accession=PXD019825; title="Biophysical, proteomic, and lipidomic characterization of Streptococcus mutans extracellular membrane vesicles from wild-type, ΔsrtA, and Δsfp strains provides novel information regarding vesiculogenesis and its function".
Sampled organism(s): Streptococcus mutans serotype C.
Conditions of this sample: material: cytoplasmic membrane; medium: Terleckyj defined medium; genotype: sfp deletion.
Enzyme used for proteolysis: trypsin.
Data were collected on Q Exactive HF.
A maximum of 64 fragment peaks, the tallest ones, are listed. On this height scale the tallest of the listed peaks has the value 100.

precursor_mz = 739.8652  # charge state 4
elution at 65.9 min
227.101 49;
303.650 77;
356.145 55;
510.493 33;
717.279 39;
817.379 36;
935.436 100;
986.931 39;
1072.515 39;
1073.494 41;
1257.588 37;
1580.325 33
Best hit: LAINEAGISPEEVNYVNAHGTSTQANEK
Chance of being right: 60%
Competing matches: n/a
Interpreted peaks:
- y9, 935.436
- PEE internal, 356.145
- y10, 1072.515
- y12, 1257.588
- y15^2, 817.379